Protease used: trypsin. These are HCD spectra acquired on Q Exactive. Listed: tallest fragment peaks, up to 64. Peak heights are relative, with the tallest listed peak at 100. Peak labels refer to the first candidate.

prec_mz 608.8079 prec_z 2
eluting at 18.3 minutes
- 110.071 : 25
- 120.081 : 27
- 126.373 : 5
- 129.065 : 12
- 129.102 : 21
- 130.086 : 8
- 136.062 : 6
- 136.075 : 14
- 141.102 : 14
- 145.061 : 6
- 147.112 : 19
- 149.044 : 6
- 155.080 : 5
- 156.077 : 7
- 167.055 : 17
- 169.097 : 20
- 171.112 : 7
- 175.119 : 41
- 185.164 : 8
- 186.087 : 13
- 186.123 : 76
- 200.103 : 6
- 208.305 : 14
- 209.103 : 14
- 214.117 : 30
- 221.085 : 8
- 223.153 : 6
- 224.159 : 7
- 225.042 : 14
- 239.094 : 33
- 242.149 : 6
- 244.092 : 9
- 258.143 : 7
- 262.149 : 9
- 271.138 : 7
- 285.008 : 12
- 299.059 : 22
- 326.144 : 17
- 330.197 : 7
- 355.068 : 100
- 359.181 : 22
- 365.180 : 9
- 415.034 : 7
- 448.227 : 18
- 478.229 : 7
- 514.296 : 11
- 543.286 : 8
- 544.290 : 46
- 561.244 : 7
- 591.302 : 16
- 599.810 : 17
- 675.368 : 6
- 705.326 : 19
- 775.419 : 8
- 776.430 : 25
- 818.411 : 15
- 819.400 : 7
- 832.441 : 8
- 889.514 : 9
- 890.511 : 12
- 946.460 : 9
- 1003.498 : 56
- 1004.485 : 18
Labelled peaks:
m/z 175.119: y1
m/z 448.227: y3
m/z 705.326: y5
m/z 818.411: y6
m/z 946.460: y7
m/z 1003.498: y8
m/z 214.117: b2
m/z 271.138: b3
m/z 359.181: y2-H2O
m/z 186.123: a2
Leading candidate: NVGQLQEAW[Oxidation]R (confidence 75%); else other (confidence 25%)